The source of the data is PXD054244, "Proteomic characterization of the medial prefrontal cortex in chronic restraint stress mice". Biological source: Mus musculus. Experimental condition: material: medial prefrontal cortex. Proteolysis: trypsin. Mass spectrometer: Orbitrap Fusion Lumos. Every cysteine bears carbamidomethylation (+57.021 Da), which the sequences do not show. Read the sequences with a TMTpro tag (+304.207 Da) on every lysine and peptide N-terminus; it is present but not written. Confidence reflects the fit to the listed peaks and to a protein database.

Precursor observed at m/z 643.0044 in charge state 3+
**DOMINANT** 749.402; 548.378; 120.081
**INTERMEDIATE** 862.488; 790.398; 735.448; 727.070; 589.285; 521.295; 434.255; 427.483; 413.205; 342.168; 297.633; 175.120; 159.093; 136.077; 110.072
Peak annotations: 175.12 [y1], 589.29 [y4], 434.26 [b1], 521.30 [b2], 749.40 [b4], 862.49 [b5], 120.08 [F immonium], 159.09 [W immonium]
Possible peptides:
* ESLDLFESIWNNR (0.99)
Modifications: only the fixed ones; Chemical formula: C80[13C]7H132N20[15N]2O27; Matched intensity: 59%; Bond coverage: 6 of 12; From protein: Guanine nucleotide-binding protein G(olf) subunit alpha (Gnal, Q8CGK7); Species: Mus musculus; Neutral mass: 1925.991 Da; Residues the ladder does not order: L3-D4, F6-I9, W10-N12